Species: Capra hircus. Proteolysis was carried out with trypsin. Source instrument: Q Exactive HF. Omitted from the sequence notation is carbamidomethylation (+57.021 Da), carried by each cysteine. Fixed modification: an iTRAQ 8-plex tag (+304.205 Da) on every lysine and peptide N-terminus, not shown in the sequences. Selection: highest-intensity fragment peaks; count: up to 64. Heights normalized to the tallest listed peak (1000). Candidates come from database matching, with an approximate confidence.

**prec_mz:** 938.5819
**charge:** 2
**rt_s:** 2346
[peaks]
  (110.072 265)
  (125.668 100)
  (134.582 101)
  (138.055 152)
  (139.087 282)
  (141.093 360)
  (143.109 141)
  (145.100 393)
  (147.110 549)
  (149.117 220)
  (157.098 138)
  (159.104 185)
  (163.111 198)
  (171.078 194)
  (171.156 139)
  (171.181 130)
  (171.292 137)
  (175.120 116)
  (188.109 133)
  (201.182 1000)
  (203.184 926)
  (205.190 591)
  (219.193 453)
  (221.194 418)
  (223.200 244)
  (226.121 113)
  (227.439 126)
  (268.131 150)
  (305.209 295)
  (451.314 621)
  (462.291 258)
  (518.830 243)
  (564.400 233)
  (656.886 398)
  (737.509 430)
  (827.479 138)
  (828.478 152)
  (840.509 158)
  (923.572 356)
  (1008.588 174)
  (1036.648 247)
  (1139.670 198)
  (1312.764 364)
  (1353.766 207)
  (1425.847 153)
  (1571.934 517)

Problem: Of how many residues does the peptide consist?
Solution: The peptide is 8 residues long.

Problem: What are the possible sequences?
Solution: KGEIFELK
Reliability: fairly high, 95%

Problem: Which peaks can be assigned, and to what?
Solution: y1 +K (451.31), y2 +L (564.40), y4 +FE (840.51), b1 +K (737.51), b3 +GE (923.57), b4 +I (1036.65), b4^2 (518.83), b6 +FE (1312.76), b6^2 (656.89), b7 +L (1425.85), intact tag (305.21)

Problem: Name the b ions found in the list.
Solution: b1, b3, b4, b6 and b7.

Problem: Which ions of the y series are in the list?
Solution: y1, y2 and y4.

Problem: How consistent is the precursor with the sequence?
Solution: That is an error of -5.6 ppm, since the calculated m/z is 938.5872.

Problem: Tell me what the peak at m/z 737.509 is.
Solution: That peak, m/z 737.509, is b1: the first residue (K), charge 1+.